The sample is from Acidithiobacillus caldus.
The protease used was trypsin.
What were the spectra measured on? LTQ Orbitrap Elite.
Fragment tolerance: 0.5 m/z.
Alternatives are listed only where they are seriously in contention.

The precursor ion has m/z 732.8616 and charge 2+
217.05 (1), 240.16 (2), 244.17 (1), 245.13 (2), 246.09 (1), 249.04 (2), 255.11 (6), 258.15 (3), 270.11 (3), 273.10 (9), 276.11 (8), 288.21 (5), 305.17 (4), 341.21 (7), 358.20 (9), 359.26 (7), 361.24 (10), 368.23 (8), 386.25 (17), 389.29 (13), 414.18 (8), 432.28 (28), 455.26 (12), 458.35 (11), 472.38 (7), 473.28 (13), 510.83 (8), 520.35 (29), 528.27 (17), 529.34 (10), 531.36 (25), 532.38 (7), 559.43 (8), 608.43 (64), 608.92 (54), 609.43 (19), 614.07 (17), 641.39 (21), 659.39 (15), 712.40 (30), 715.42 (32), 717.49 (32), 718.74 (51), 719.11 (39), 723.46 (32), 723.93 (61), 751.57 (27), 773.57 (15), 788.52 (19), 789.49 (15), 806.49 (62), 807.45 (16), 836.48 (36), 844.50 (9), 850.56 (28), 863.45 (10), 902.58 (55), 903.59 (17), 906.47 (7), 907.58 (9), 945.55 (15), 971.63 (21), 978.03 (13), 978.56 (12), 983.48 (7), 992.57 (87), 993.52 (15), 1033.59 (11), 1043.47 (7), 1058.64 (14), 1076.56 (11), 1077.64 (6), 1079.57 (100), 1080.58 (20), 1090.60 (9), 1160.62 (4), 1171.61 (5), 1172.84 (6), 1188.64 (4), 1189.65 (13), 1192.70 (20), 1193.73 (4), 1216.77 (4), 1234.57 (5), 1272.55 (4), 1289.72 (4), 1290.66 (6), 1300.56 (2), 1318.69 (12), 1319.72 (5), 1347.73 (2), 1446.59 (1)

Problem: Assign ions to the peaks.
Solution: 276.11 (y_2); 389.29 (y_3); 520.35 (y_4); 806.49 (y_7); 992.57 (y_8); 1079.57 (y_9); 1192.70 (y_10); 273.10 (b_4); 386.25 (b_5); 473.28 (b_6); 659.39 (b_7); 945.55 (b_10); 1076.56 (b_11); 1189.65 (b_12); 1318.69 (b_13); 258.15 (y_2-H2O); 788.52 (y_7-H2O); 531.36 (y_9-H2O²⁺); 255.11 (b_4-H2O); 368.23 (b_5-H2O); 455.26 (b_6-H2O); 641.39 (b_7-H2O); 712.40 (b_8-H2O); 1171.61 (b_12-H2O); 1300.56 (b_13-H2O); 245.13 (a_4); 358.20 (a_5); 1290.66 (a_13); 723.93 (parent-H2O²⁺); 807.45 (y_7 iso1); 993.52 (y_8 iso1); 1077.64 (b_11 iso1); 1080.58 (y_9 iso1); 1193.73 (y_10 iso1); 1319.72 (b_13 iso1)

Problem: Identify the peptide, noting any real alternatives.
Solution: SGGALSWASQMLEK
Match probability: 0.99

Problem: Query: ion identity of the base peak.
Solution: At m/z 1079.57: y_9, corresponding to the last 9 residues (SWASQMLEK), charge 1+.

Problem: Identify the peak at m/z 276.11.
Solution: Peak at m/z 276.11, assigned y_2: the last 2 residues (EK), charge 1+.